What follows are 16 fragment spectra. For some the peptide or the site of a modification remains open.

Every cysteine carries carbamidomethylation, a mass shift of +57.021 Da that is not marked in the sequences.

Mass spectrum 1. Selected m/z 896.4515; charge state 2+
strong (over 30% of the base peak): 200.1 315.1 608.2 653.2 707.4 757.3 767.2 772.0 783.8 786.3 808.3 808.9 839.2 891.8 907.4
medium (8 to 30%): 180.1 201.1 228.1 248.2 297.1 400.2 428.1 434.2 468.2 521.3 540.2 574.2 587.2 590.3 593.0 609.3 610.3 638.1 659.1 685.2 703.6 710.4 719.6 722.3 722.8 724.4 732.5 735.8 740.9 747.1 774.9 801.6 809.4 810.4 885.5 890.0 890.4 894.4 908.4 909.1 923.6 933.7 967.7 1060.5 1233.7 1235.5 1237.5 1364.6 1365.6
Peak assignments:
y2 248.2
y4 434.2
y5 521.3
y6 608.2
y7 707.4
y8 808.3
y9 907.4
y12 1235.5
y13 1364.6
b2 201.1
b3 315.1
b4 428.1
b7 786.3
b8 885.5
y6-H2O 590.3
y9-NH3 890.4
b3-H2O 297.1
b5-NH3 540.2
a4 400.2
y6 M+1 609.3
y9 M+1 908.4
y13 M+1 1365.6
Peptide: VTNIENN[Deamidated]VVTVSSGETK
Estimated confidence: tentative, 60%
Alternatives: VTNIEN[Deamidated]NVVTVSSGETK, tentative, 40%
Localization is not certain.

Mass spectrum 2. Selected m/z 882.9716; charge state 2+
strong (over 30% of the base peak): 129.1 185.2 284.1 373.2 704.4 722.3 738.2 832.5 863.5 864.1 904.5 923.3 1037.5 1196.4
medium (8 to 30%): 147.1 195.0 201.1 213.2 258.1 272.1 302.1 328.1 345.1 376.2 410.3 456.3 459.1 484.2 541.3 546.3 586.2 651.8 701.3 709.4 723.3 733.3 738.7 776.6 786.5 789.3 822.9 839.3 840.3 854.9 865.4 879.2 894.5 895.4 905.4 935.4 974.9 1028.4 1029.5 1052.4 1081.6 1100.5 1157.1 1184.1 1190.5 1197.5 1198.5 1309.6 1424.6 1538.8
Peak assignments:
y1 147.1
y3 373.2
y6 722.3
y8 894.5
y10 1052.4
y12 1196.4
y13 1309.6
y14 1424.6
b4 456.3
b12 1100.5
y1-H2O 129.1
y4-H2O 484.2
a5 541.3
y6 M+1 723.3
y12 M+1 1197.5
Peptide: KVLDIGSGTGDGYELLK
Estimated confidence: confident, 99%
Alternatives: none in contention

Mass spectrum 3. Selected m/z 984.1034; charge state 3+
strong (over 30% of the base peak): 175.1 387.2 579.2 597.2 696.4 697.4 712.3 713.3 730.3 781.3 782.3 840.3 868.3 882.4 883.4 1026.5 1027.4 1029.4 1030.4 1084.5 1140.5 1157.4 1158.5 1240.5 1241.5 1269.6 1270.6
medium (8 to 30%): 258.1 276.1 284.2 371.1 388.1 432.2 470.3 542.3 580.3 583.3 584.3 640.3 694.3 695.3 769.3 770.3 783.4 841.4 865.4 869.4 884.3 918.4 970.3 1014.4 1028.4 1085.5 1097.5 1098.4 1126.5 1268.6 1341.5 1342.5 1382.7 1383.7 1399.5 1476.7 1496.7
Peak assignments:
y1 175.1
y3 432.2
y4 579.2
y5 694.3
y6 781.3
y7 882.4
y8 1029.4
y9 1157.4
b4 597.2
b5 712.3
b6 769.3
b7 868.3
b9 1026.5
b11 1240.5
b12 1341.5
y7-NH3 865.4
y9-NH3 1140.5
b5-NH3 695.3
a10 1097.5
y4 M+1 580.3
b5 M+1 713.3
y6 M+1 782.3
b7 M+1 869.4
y7 M+1 883.4
y8 M+1 1030.4
y9 M+1 1158.5
b12 M+1 1342.5
Peptide: RNYYN[Deamidated]GVTGVDTFGTM[Oxidation]QFTSDFQER
Estimated confidence: fairly confident, 95%
Alternatives: none in contention

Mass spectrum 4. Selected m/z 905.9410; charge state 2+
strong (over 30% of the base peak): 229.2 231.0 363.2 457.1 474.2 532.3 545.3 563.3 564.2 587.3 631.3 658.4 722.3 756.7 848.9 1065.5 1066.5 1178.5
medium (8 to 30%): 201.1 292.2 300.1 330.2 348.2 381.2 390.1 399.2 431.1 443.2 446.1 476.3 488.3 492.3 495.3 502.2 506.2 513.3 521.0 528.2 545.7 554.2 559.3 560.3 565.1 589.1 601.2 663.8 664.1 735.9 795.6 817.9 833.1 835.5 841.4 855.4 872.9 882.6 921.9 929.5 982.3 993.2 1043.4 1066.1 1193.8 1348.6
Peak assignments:
y4 390.1
y6 564.2
y8 722.3
y9 835.5
y11 1065.5
y12 1178.5
y15^2 756.7
y17^2 841.4
b2 229.2
b3 300.1
b4 399.2
b4-H2O 381.2
b5-H2O 528.2
a2 or y2-NH3 201.1
Peptide: EVAVM[Oxidation]SIN[Deamidated]DISASSTAAK
Estimated confidence: confident, 98%
Alternatives: none in contention

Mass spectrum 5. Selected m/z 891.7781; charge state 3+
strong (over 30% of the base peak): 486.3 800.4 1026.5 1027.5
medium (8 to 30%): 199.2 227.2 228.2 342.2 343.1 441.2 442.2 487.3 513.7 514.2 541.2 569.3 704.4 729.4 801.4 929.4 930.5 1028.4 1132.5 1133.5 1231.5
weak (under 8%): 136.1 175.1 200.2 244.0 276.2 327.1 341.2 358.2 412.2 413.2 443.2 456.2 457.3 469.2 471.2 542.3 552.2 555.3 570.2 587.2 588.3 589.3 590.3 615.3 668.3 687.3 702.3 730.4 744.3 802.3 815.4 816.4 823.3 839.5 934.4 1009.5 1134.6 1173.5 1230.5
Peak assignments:
y1 175.1
y2 276.2
y4 486.3
y5 615.3
y6 729.4
y7 800.4
y8 929.4
y9 1026.5
y9^2 513.7
y10 1173.5
y10^2 587.2
y11 1230.5
b2 227.2
b3 342.2
b4 441.2
b5 569.3
b6 668.3
y4-NH3 469.2
y9-NH3 1009.5
b5-NH3 552.2
a2 199.2
a4 413.2
a5 541.2
y4 M+1 487.3
y6 M+1 730.4
y7 M+1 801.4
y8 M+1 930.5
y9 M+1 1027.5
Peptide: LIDVQVFVDQN[Deamidated]GNGFPEANEPITR
Estimated confidence: tentative, 45%
Alternatives: LIDVQVFVDQNGN[Deamidated]GFPEANEPITR, tentative, 40%
Localization is not certain.

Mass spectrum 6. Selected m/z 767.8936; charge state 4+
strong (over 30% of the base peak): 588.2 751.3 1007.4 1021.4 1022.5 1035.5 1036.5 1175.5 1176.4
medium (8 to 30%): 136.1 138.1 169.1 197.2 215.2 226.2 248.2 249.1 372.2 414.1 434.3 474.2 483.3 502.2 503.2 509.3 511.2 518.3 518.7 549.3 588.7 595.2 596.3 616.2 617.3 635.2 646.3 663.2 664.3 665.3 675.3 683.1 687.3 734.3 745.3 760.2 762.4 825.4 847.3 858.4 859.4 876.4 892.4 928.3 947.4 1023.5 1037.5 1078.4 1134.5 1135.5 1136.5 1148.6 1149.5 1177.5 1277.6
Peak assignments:
y2^2 138.1
y3 372.2
y4 509.3
y5 596.3
y9 1035.5
y9^2 518.3
y10 1148.6
y11 1277.6
y15^2 825.4
b5 616.2
b7 892.4
b8 1021.4
b8^2 511.2
b9 1134.5
b4-NH3 502.2
b6-H2O 745.3
a2 249.1
immonium Y 136.1
b8 M+1 1022.5
y9 M+1 1036.5
y10 M+1 1149.5
Peptide: YLNKPFEEIITAN[Deamidated]GSLEIPDNLSHPQK
Estimated confidence: fairly confident, 90%
Alternatives: none in contention

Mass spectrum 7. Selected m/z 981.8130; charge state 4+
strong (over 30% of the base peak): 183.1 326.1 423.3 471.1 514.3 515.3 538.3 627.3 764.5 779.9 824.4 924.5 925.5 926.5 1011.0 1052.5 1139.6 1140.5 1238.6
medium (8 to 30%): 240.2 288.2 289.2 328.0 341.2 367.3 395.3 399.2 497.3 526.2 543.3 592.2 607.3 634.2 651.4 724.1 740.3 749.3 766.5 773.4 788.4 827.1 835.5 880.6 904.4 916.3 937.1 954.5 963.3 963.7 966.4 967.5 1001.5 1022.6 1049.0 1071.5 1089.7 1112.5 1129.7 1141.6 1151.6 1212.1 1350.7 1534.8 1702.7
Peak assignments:
y2 288.2
y4 514.3
y5 627.3
y8 924.5
y10 1052.5
y11 1139.6
y12 1238.6
y17^2 904.4
b4 395.3
b6 607.3
b8 835.5
b17^2 916.3
y3-H2O 399.2
y4-NH3 497.3
b10-H2O 1001.5
b18-H2O^2 963.7
y11 M+1 1140.5
Peptide: AIPLLVDLLAQEKEPSILDGIQQSLVSAGPTVLPELR with an M+1 precursor
Estimated confidence: fairly confident, 90%
Alternatives: none in contention

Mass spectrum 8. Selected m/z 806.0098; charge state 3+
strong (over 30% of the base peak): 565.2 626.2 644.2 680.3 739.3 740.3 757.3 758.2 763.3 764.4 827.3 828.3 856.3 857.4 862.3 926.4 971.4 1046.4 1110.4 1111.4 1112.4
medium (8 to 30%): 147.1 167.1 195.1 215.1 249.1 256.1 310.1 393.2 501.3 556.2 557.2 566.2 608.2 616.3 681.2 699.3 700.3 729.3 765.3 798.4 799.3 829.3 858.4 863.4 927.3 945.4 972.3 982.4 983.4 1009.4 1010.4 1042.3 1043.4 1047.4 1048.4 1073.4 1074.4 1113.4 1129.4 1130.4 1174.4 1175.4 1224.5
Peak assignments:
y1 147.1
y7 827.3
y8 926.4
y9 1073.4
y10 1174.4
y20^2 1111.4
b2 195.1
b3 310.1
b5 557.2
b6 644.2
b7 757.3
b8 856.3
b9 971.4
b10 1042.3
b11 1129.4
b11^2 565.2
b6-H2O 626.2
b7-H2O 739.3
b11-H2O^2 556.2
b12-H2O 1224.5
a2 167.1
a7 729.3
b7-H2O M+1 740.3
b7 M+1 758.2
b8 M+1 857.4
y8 M+1 927.3
b9 M+1 972.3
b10 M+1 1043.4
b11 M+1 1130.4
y10 M+1 1175.4
Peptide: GHDCSSIVDASLTM[Oxidation]VMDGDM[Dioxidation]VK
Estimated confidence: tentative, 55%
Alternatives: GHDCSSIVDASLTM[Oxidation]VM[Dioxidation]DGDMVK, doubtful, 30%
Localization is not certain.

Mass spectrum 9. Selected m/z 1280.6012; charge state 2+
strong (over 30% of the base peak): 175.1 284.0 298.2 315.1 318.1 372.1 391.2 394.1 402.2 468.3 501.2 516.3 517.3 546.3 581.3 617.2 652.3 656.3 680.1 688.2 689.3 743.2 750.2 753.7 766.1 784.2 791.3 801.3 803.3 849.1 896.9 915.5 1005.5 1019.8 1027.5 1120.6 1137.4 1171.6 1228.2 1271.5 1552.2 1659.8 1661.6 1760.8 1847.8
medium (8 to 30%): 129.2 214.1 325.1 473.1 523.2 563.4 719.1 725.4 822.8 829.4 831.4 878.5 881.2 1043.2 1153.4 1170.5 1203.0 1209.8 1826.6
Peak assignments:
y1 175.1
y3 402.2
y4 517.3
y6 689.3
y8 915.5
y10 1171.6
y14^2 831.4
b3 315.1
b4 372.1
b8 801.3
b3-NH3 298.2
prec-H2O^2 1271.5
Peptide: NEAGQDVSVTCEVQQLLGDN[Deamidated]QVR
Estimated confidence: leaning, 70%
Alternatives: NEAGQ[Deamidated]DVSVTCEVQQLLGDNQVR, doubtful, 15%
Localization is not certain.

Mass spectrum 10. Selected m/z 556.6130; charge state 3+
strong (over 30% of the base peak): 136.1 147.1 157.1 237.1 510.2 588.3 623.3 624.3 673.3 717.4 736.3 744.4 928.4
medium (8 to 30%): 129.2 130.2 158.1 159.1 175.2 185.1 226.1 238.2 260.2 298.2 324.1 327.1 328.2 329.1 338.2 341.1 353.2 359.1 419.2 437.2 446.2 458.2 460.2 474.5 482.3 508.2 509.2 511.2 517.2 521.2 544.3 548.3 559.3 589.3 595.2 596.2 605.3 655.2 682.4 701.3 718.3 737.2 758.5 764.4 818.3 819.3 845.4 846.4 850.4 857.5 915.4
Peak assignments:
y1 147.1
y2 260.2
y5 588.3
y6 717.4
y7 818.3
b5 510.2
b6 623.3
b7 736.3
b8 850.4
b12^2 655.2
y8-NH3 915.4
b6-H2O 605.3
a2 159.1
a4 353.2
a6 595.2
y3 or y6^2 359.1
b5 M+1 511.2
y5 M+1 589.3
b6 M+1 624.3
y6 M+1 718.3
b7 M+1 737.2
Peptide: DAGHELLNTENN[Deamidated]VIK
Estimated confidence: leaning, 80%
Alternatives: DAGHELLNTEN[Deamidated]NVIK, doubtful, 20%
Localization is not certain.

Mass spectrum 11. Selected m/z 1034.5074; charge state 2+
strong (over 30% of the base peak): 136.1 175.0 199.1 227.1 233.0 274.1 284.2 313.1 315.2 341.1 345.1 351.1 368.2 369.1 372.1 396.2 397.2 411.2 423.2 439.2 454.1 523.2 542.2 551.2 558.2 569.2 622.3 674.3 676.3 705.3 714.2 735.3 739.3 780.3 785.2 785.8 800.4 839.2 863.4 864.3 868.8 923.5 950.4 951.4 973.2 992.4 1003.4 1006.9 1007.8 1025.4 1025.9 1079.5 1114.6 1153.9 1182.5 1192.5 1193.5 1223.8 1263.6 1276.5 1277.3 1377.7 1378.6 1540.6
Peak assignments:
y1 175.0
y4 523.2
y5 622.3
y6 735.3
y7 863.4
y8 950.4
y9 1079.5
y10 1192.5
y11 1263.6
y12 1377.7
y13 1540.6
b4-H2O 396.2
prec-H2O^2 1025.4
immonium Y 136.1
y8 M+1 951.4
y10 M+1 1193.5
y12 M+1 1378.6
Peptide: QN[Deamidated]GINYNALESQIVNSFR
Estimated confidence: fairly confident, 85%
Alternatives: none in contention

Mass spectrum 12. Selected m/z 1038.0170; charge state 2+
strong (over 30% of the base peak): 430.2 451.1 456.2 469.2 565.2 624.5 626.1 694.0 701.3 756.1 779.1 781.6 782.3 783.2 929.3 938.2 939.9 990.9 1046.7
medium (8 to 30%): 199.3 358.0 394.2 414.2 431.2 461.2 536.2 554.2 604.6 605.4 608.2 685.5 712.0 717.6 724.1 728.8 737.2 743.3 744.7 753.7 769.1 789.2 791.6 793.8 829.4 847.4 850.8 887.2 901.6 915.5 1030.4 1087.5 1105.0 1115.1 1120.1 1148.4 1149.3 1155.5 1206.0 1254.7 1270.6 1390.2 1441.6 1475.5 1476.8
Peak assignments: no assignments
Peptide: no peptide assigned

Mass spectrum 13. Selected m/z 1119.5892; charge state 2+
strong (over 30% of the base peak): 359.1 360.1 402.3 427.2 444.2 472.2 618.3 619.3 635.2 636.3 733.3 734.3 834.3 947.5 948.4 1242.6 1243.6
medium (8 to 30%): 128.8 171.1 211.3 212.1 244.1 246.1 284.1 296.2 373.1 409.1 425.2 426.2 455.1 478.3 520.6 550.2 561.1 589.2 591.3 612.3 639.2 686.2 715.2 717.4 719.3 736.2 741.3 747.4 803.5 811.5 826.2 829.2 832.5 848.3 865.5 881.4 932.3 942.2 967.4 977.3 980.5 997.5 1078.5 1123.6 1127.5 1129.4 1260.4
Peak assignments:
y2 246.1
y4 402.3
y6 618.3
y7 733.3
y8 834.3
y9 947.5
y12 1242.6
b2 211.3
b4 472.2
b4-NH3 455.1
a4 444.2
a5 591.3
y12 M+1 1243.6
Peptide: LPNFFETFPVVLTN[Deamidated]SEGVVK
Estimated confidence: confident, 99%
Alternatives: none in contention

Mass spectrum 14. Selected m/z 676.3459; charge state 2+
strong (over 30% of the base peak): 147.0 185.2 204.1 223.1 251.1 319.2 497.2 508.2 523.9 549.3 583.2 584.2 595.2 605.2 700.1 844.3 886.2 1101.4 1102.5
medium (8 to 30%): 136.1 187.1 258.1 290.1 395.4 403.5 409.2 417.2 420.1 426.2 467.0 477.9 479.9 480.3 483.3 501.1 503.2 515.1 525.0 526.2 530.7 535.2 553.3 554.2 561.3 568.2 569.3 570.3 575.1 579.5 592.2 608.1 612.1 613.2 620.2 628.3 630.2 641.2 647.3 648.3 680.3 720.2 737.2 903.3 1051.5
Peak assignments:
y1 147.0
y2 204.1
y3 319.2
y5 549.3
y6 648.3
y8 844.3
y11 1101.4
y12^2 608.1
b2 251.1
b4 395.4
b5 508.2
b6 605.2
y2-NH3 187.1
y4-NH3 417.2
y6-H2O 630.2
a2 223.1
a5 480.3
Peptide: HISGLPVVDDN[Deamidated]GK
Estimated confidence: fairly confident, 95%
Alternatives: none in contention

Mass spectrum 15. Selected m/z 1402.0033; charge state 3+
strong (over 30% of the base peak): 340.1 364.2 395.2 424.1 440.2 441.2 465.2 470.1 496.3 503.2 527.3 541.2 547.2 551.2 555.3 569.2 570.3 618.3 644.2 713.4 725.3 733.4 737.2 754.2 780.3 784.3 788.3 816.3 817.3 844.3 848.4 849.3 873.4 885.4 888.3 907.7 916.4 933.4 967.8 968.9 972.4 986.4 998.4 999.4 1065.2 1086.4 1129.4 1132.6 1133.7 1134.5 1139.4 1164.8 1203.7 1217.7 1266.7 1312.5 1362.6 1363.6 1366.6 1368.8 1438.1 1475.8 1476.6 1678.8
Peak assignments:
y5 547.2
y6 618.3
y9 873.4
y12 1132.6
y13 1203.7
y14 1363.6
y17 1678.8
b3 364.2
b11 1312.5
y7-H2O 713.4
y12 M+1 1133.7
Peptide: IIHPTPDDIYFQGPGGQVYEPLSEDACAGMAAALALMGAR with an M+1 precursor
Estimated confidence: leaning, 80%
Alternatives: IIHPTPDDIYFQ[Deamidated]GPGGQVYEPLSEDACAGMAAALALMGAR, doubtful, 5%
A deamidated peptide is hard to tell from a heavier isotope of the unmodified one.

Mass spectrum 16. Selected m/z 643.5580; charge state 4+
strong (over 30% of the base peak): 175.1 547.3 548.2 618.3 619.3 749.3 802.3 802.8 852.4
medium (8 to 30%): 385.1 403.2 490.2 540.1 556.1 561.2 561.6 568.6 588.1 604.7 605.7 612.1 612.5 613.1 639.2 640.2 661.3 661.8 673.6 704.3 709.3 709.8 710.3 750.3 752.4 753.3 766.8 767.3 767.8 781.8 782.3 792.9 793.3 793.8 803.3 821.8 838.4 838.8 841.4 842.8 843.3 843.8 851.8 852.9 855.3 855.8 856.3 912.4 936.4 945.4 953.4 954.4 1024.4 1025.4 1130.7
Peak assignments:
y1 175.1
y3 403.2
y4 490.2
y5 547.3
y6 618.3
y7 749.3
y9 953.4
y10 1024.4
y13^2 709.8
y14^2 767.3
y15^2 802.8
y16^2 851.8
y18^2 945.4
y22^2 1130.7
b13^2 661.3
b17^2 838.8
b18^2 912.4
y3-H2O 385.1
b8-H2O 752.4
a9 841.4
prec-H2O^4 639.2
y5 M+1 548.2
y6 M+1 619.3
y7 M+1 750.3
y10 M+1 1025.4
Peptide: IPTADNASVVADEILAGFMAGSIDR plus a calcium ion in place of two protons (+37.947 Da), site not determined
Estimated confidence: fairly confident, 90%
Alternatives: none in contention

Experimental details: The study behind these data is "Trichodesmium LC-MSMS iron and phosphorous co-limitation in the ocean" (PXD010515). Species: Trichodesmium erythraeum IMS101. Sample conditions: strain: IMS101. Digestion: trypsin. The instrument in this experiment was Orbitrap Fusion. Fragment masses are of low resolution, good to about 0.5 m/z.